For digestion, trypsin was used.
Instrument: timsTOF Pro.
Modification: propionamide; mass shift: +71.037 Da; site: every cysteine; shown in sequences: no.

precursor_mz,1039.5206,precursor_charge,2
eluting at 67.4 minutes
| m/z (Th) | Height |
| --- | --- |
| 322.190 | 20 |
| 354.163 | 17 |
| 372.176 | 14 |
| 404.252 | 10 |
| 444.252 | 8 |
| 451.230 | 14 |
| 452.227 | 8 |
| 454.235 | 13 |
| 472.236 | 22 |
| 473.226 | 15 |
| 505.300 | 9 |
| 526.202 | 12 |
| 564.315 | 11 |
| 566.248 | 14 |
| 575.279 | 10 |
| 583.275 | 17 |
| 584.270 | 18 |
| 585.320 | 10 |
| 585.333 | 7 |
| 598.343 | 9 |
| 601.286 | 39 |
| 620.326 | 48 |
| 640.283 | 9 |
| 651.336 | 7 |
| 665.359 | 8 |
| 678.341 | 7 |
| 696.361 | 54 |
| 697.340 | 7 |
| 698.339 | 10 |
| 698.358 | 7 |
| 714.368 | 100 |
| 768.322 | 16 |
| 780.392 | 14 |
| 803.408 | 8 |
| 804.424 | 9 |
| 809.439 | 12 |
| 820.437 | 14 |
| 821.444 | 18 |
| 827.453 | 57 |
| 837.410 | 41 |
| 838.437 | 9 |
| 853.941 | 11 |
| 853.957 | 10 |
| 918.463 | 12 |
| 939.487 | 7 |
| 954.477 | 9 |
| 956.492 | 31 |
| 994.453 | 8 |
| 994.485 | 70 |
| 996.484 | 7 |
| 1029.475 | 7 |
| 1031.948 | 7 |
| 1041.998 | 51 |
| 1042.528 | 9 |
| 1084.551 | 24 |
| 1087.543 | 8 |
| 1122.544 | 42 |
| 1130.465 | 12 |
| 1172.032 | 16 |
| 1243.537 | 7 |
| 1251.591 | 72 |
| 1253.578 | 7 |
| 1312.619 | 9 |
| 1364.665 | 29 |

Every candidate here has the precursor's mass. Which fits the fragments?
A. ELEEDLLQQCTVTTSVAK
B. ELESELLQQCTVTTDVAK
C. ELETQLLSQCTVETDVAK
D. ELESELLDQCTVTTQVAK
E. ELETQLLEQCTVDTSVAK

E fits best. b and y ions that find a matching peak: 5 for A, 3 for B, 11 for C, 3 for D and 18 for E.

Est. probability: 0.99
Identified fragments: 354.16 -> b3-H2O+ | 372.18 -> b3+ | 404.25 -> y4+ | 473.23 -> b4+ | 505.30 -> y5+ | 583.28 -> b5-H2O+ | 601.29 -> b5+ | 620.33 -> y6+ | 696.36 -> b6-H2O+ | 697.34 -> b6-NH3+ | 714.37 -> b6+ | 803.41 -> y14++ | 809.44 -> b7-H2O+ | 820.44 -> y8+ | 827.45 -> b7+ | 853.94 -> y15++ | 918.46 -> y16++ | 956.49 -> b8+ | 994.49 -> y9+ | 1084.55 -> b9+ | 1122.54 -> y10+ | 1251.59 -> y11+ | 1364.67 -> y12+